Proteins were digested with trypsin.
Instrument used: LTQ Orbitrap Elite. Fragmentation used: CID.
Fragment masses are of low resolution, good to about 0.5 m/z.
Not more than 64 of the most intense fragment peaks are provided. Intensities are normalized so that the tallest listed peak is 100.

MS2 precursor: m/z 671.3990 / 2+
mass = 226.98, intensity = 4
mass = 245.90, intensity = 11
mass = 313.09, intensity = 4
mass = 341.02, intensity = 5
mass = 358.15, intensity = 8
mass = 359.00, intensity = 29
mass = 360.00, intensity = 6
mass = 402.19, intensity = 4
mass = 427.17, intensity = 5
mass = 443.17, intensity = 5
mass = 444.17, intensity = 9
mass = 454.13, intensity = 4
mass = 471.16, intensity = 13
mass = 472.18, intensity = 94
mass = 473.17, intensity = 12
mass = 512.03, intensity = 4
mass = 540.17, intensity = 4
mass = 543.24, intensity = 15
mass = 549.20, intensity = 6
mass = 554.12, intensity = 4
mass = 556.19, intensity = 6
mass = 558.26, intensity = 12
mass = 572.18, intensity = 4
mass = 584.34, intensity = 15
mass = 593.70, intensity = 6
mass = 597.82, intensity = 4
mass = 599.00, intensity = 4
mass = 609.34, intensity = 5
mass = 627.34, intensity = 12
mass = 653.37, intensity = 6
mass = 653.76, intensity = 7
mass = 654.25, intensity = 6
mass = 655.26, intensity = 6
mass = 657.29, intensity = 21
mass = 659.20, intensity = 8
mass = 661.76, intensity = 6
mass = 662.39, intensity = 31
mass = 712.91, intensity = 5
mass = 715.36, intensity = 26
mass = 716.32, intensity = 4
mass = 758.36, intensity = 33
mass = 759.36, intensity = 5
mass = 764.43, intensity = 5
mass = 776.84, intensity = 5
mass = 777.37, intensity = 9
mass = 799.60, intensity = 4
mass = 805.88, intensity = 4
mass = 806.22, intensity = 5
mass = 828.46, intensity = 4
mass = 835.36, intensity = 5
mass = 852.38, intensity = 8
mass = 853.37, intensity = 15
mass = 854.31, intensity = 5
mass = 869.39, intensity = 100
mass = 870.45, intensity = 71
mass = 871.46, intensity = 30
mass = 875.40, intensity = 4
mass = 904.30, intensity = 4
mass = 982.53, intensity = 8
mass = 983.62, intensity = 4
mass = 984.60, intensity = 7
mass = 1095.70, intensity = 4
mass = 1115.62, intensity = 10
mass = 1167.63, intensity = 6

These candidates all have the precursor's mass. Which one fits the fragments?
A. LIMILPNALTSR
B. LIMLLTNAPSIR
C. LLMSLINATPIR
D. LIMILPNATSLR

The answer is LIMLLTNAPSIR, option B. Count of matched b and y ions: 11 for A, 14 for B, 6 for C and 11 for D.

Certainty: 0.99
Fragment assignments: 472.18 (y4), 758.36 (y7), 662.39 (p-H2O^2), 871.46 (y8), 657.29 (y6), 543.24 (y5), 584.34 (b5), 853.37 (b8-NH3), 471.16 (b4), 558.26 (y10^2), 473.17 (y4+i), 1115.62 (y10), 852.38 (b8-H2O), 984.60 (y9), 1167.63 (b11), 854.31 (b8-NH3+i), 443.17 (a4), 759.36 (y7+i), 226.98 (b2)